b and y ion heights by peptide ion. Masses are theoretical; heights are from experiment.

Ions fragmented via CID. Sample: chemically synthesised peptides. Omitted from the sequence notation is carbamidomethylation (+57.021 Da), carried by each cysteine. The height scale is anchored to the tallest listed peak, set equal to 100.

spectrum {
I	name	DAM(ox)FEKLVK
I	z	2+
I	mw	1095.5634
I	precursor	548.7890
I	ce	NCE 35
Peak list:
Ion at 187.071, int. 7 <b2>
Ion at 246.181, int. 11 <y2>
Ion at 334.107, int. 15 <b3>
Ion at 359.265, int. 15 <y3>
Ion at 369.660, int. 19 <b6^2>
Ion at 382.239, int. 7 <y6^2>
Ion at 426.202, int. 7 <b7^2>
Ion at 455.757, int. 81 <y7^2>
Ion at 475.736, int. 11 <b8^2>
Ion at 481.175, int. 11 <b4>
Ion at 487.360, int. 41 <y4>
Ion at 491.276, int. 100 <y8^2>
Ion at 610.218, int. 19 <b5>
Ion at 616.403, int. 30 <y5>
Ion at 738.313, int. 11 <b6>
Ion at 763.471, int. 63 <y6>
Ion at 851.397, int. 37 <b7>
Ion at 910.507, int. 11 <y7>
Ion at 950.465, int. 44 <b8>
}

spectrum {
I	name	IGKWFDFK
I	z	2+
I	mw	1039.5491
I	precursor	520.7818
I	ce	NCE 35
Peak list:
Ion at 294.181, int. 92 <y2>
Ion at 299.208, int. 4 <b3>
Ion at 409.208, int. 4 <y3>
Ion at 435.729, int. 19 <y6^2>
Ion at 464.240, int. 21 <y7^2>
Ion at 485.287, int. 11 <b4>
Ion at 556.277, int. 9 <y4>
Ion at 632.355, int. 4 <b5>
Ion at 742.356, int. 29 <y5>
Ion at 747.382, int. 100 <b6>
Ion at 870.451, int. 3 <y6>
Ion at 894.451, int. 5 <b7>
Ion at 927.472, int. 8 <y7>
}

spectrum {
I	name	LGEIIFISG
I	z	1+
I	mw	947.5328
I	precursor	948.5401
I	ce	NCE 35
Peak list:
Ion at 300.155, int. 2 <b3>
Ion at 413.239, int. 5 <b4>
Ion at 526.324, int. 9 <b5>
Ion at 536.308, int. 3 <y5>
Ion at 673.392, int. 59 <b6>
Ion at 786.476, int. 100 <b7>
Ion at 873.508, int. 38 <b8>
}

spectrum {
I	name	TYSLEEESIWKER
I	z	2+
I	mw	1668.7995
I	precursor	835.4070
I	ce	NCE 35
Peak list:
Ion at 265.118, int. 8 <b2>
Ion at 304.162, int. 13 <y2>
Ion at 352.150, int. 8 <b3>
Ion at 409.730, int. 2 <y6^2>
Ion at 432.257, int. 20 <y3>
Ion at 465.234, int. 2 <b4>
Ion at 474.251, int. 2 <y7^2>
Ion at 538.772, int. 4 <y8^2>
Ion at 594.277, int. 7 <b5>
Ion at 603.293, int. 9 <y9^2>
Ion at 618.336, int. 60 <y4>
Ion at 659.836, int. 13 <y10^2>
Ion at 703.352, int. 79 <y11^2>
Ion at 723.320, int. 3 <b6>
Ion at 731.420, int. 18 <y5>
Ion at 784.883, int. 9 <y12^2>
Ion at 818.452, int. 100 <y6>
Ion at 852.362, int. 3 <b7>
Ion at 939.394, int. 3 <b8>
Ion at 947.495, int. 40 <y7>
Ion at 1052.478, int. 3 <b9>
Ion at 1076.537, int. 50 <y8>
Ion at 1205.580, int. 37 <y9>
Ion at 1238.558, int. 1 <b10>
Ion at 1318.664, int. 9 <y10>
Ion at 1405.696, int. 16 <y11>
Ion at 1495.695, int. 11 <b12>
}

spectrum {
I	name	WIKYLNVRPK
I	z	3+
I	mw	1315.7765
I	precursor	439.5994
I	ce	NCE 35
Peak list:
Ion at 200.637, int. 4 <y3^2>
Ion at 244.166, int. 11 <y2>
Ion at 250.171, int. 4 <y4^2>
Ion at 300.171, int. 11 <b2>
Ion at 307.193, int. 8 <y5^2>
Ion at 352.710, int. 2 <b5^2>
Ion at 363.735, int. 5 <y6^2>
Ion at 400.267, int. 19 <y3>
Ion at 409.732, int. 4 <b6^2>
Ion at 428.266, int. 75 <b3>
Ion at 445.266, int. 37 <y7^2>
Ion at 499.335, int. 43 <y4>
Ion at 509.314, int. 97 <y8^2>
Ion at 537.316, int. 11 <b8^2>
Ion at 565.856, int. 100 <y9^2>
Ion at 585.843, int. 16 <b9^2>
Ion at 591.329, int. 3 <b4>
Ion at 613.378, int. 27 <y5>
Ion at 704.413, int. 3 <b5>
Ion at 726.462, int. 6 <y6>
Ion at 818.456, int. 4 <b6>
Ion at 889.525, int. 9 <y7>
}

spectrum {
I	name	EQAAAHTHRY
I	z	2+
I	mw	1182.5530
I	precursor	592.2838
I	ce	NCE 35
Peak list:
Ion at 182.081, int. 3 <y1>
Ion at 258.108, int. 8 <b2>
Ion at 329.146, int. 13 <b3>
Ion at 338.182, int. 37 <y2>
Ion at 355.167, int. 3 <b7^2>
Ion at 357.178, int. 12 <y5^2>
Ion at 392.696, int. 10 <y6^2>
Ion at 400.183, int. 6 <b4>
Ion at 428.215, int. 16 <y7^2>
Ion at 463.733, int. 63 <y8^2>
Ion at 471.220, int. 25 <b5>
Ion at 475.241, int. 63 <y3>
Ion at 501.747, int. 100 <b9^2>
Ion at 527.763, int. 33 <y9^2>
Ion at 576.289, int. 90 <y4>
Ion at 608.279, int. 24 <b6>
Ion at 709.326, int. 28 <b7>
Ion at 713.348, int. 97 <y5>
Ion at 784.385, int. 67 <y6>
Ion at 846.385, int. 16 <b8>
Ion at 855.422, int. 39 <y7>
Ion at 926.459, int. 37 <y8>
}

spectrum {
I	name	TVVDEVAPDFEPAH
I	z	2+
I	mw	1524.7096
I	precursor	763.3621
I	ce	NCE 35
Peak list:
Ion at 324.167, int. 6 <y3>
Ion at 415.219, int. 3 <b4>
Ion at 453.209, int. 3 <y4>
Ion at 544.261, int. 6 <b5>
Ion at 600.278, int. 3 <y5>
Ion at 643.330, int. 15 <b6>
Ion at 663.304, int. 9 <y12^2>
Ion at 714.367, int. 28 <b7>
Ion at 715.305, int. 10 <y6>
Ion at 811.420, int. 2 <b8>
Ion at 812.357, int. 100 <y7>
Ion at 883.394, int. 59 <y8>
Ion at 982.463, int. 15 <y9>
Ion at 1073.515, int. 5 <b10>
Ion at 1111.505, int. 3 <y10>
Ion at 1202.558, int. 9 <b11>
Ion at 1226.532, int. 7 <y11>
Ion at 1325.601, int. 4 <y12>
}

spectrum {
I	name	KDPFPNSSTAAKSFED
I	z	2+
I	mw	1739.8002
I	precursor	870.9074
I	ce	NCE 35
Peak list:
Ion at 244.129, int. 1 <b2>
Ion at 341.182, int. 2 <b3>
Ion at 410.156, int. 3 <y3>
Ion at 434.706, int. 1 <y8^2>
Ion at 437.209, int. 1 <b8^2>
Ion at 478.222, int. 2 <y9^2>
Ion at 487.733, int. 2 <b9^2>
Ion at 488.250, int. 24 <b4>
Ion at 497.188, int. 8 <y4>
Ion at 521.738, int. 3 <y10^2>
Ion at 523.251, int. 1 <b10^2>
Ion at 558.770, int. 3 <b11^2>
Ion at 578.759, int. 2 <y11^2>
Ion at 585.303, int. 2 <b5>
Ion at 622.817, int. 5 <b12^2>
Ion at 625.283, int. 20 <y5>
Ion at 627.286, int. 30 <y12^2>
Ion at 666.333, int. 14 <b13^2>
Ion at 696.320, int. 24 <y6>
Ion at 699.346, int. 8 <b6>
Ion at 700.820, int. 12 <y13^2>
Ion at 739.867, int. 34 <b14^2>
Ion at 749.346, int. 100 <y14^2>
Ion at 767.357, int. 13 <y7>
Ion at 786.378, int. 17 <b7>
Ion at 804.389, int. 59 <b15^2>
Ion at 806.860, int. 33 <y15^2>
Ion at 873.410, int. 3 <b8>
Ion at 955.437, int. 9 <y9>
Ion at 974.458, int. 8 <b9>
Ion at 1042.469, int. 6 <y10>
Ion at 1045.495, int. 19 <b10>
Ion at 1116.532, int. 35 <b11>
Ion at 1156.512, int. 4 <y11>
Ion at 1244.627, int. 30 <b12>
Ion at 1253.564, int. 70 <y12>
Ion at 1331.659, int. 3 <b13>
Ion at 1400.633, int. 4 <y13>
Ion at 1478.727, int. 2 <b14>
Ion at 1497.686, int. 44 <y14>
Ion at 1612.713, int. 3 <y15>
}

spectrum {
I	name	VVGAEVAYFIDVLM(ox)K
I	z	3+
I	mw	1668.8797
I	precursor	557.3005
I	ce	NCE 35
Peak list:
Ion at 199.144, int. 16 <b2>
Ion at 294.148, int. 13 <y2>
Ion at 311.167, int. 4 <y5^2>
Ion at 327.203, int. 2 <b4>
Ion at 367.709, int. 27 <y6^2>
Ion at 407.232, int. 22 <y3>
Ion at 441.244, int. 50 <y7^2>
Ion at 456.245, int. 10 <b5>
Ion at 506.301, int. 21 <y4>
Ion at 522.775, int. 38 <y8^2>
Ion at 607.828, int. 2 <y10^2>
Ion at 621.328, int. 100 <y5>
Ion at 626.351, int. 43 <b7>
Ion at 672.349, int. 1 <y11^2>
Ion at 707.868, int. 3 <y12^2>
Ion at 734.412, int. 73 <y6>
Ion at 736.379, int. 66 <y13^2>
Ion at 785.913, int. 7 <y14^2>
Ion at 789.414, int. 75 <b8>
Ion at 881.480, int. 36 <y7>
Ion at 936.483, int. 60 <b9>
Ion at 1044.543, int. 9 <y8>
Ion at 1049.567, int. 3 <b10>
Ion at 1115.581, int. 1 <y9>
Ion at 1164.594, int. 8 <b11>
Ion at 1263.662, int. 5 <b12>
}

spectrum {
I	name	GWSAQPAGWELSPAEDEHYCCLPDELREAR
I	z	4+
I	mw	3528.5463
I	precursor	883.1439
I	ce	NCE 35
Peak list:
Ion at 402.177, int. 1 <b4>
Ion at 530.236, int. 3 <b5>
Ion at 654.953, int. 1 <y15^3>
Ion at 698.326, int. 2 <b7>
Ion at 709.829, int. 1 <y11^2>
Ion at 753.997, int. 9 <y18^3>
Ion at 755.347, int. 1 <b8>
Ion at 773.426, int. 2 <y6>
Ion at 783.007, int. 11 <y19^3>
Ion at 791.361, int. 4 <y12^2>
Ion at 820.702, int. 5 <y20^3>
Ion at 859.891, int. 2 <y13^2>
Ion at 863.716, int. 9 <y21^3>
Ion at 924.412, int. 3 <y14^2>
Ion at 925.743, int. 3 <y22^3>
Ion at 941.426, int. 1 <b9>
Ion at 944.750, int. 6 <y23^3>
Ion at 968.429, int. 4 <y24^3>
Ion at 981.925, int. 2 <y15^2>
Ion at 985.506, int. 1 <y8>
Ion at 1000.780, int. 100 <y25^3>
Ion at 1043.466, int. 5 <y26^3>
Ion at 1056.458, int. 1 <b19^2>
Ion at 1067.145, int. 4 <y27^3>
Ion at 1070.469, int. 2 <b10>
Ion at 1081.965, int. 2 <y17^2>
Ion at 1096.156, int. 8 <y28^3>
Ion at 1119.152, int. 1 <b29^3>
Ion at 1130.491, int. 12 <y18^2>
Ion at 1174.008, int. 10 <y19^2>
Ion at 1230.550, int. 6 <y20^2>
Ion at 1295.071, int. 2 <y21^2>
Ion at 1379.071, int. 2 <b24^2>
Ion at 1416.621, int. 1 <y23^2>
}

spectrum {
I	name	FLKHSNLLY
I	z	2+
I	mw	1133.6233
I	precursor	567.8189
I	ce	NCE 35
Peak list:
Ion at 182.081, int. 2 <y1>
Ion at 261.160, int. 3 <b2>
Ion at 295.165, int. 6 <y2>
Ion at 389.255, int. 1 <b3>
Ion at 420.740, int. 12 <b7^2>
Ion at 437.743, int. 2 <y7^2>
Ion at 477.282, int. 100 <b8^2>
Ion at 494.285, int. 2 <y8^2>
Ion at 613.346, int. 2 <b5>
Ion at 727.389, int. 3 <b6>
Ion at 746.383, int. 4 <y6>
Ion at 840.473, int. 11 <b7>
Ion at 874.478, int. 7 <y7>
Ion at 953.557, int. 5 <b8>
}